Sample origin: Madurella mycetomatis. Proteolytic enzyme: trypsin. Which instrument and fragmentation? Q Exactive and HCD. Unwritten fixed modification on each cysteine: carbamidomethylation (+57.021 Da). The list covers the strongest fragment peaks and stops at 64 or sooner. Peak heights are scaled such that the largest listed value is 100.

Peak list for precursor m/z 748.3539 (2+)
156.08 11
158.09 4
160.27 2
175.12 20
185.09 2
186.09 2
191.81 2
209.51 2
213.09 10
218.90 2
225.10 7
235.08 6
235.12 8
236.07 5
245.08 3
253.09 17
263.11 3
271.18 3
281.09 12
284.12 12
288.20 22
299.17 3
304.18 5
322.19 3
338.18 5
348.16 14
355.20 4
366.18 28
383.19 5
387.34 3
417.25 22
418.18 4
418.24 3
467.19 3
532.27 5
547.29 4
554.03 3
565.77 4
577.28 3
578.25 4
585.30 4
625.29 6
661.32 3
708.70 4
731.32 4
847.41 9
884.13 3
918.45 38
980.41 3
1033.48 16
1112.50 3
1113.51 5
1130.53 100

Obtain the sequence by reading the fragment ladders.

Charge 2+ and m/z 748.3539 put the neutral mass of the precursor at 1494.693 Da.

y ions in order from the C-terminus, measured from water plus a proton (19.018):
y1 175.12: +156.10 = R
y2 288.20: +113.08 = L/I
y3 417.25: +129.05 = E
y4 532.27: +115.02 = D
y5 661.32: +129.05 = E
y? 847.41: +186.09 = a mass that would fit W, or S + V
y? 918.45: +71.04 = A
y? 1033.48: +115.03 = D
y? 1130.53: +97.05 = P
From the last y ion to the whole peptide (MH+): 365.17 = unidentified residues

b series | from N-terminus | start H+ (1.007):
b? 366.18: +365.17 = unidentified residues
b? 578.25: +212.07 = a mass that would fit D + P

Result: (365.17 Da)PDA(186.09 Da)EDELR, incomplete where a mass is shown. L = Leu or Ile.

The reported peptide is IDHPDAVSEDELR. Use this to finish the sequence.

The gap of 365.17 is IDH, calculated 365.170.
The gap of 186.09 is VS, calculated 186.100.
The peptide's calculated mass is 1494.695 Da.

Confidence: 99%
Explained peaks:
* 158.09 = y1-NH3
* 175.12 = y1
* 185.09 = int(PD-CO)
* 213.09 = int(PD)
* 225.10 = int(DH-CO)
* 235.12 = int(HP)
* 245.08 = int(ED)
* 253.09 = int(DH)
* 271.18 = y2-NH3
* 284.12 = int(PDA)
* 288.20 = y2
* 338.18 = a3
* 348.16 = b3-H2O
* 366.18 = b3
* 383.19 = int(PDAV)
* 417.25 = y3
* 532.27 = y4
* 565.77 = y10++
* 578.25 = b5
* 625.29 = y11-H2O++
* 661.32 = y5
* 731.32 = y6-NH3
* 847.41 = y7
* 918.45 = y8
* 1033.48 = y9
* 1113.51 = y10-NH3
* 1130.53 = y10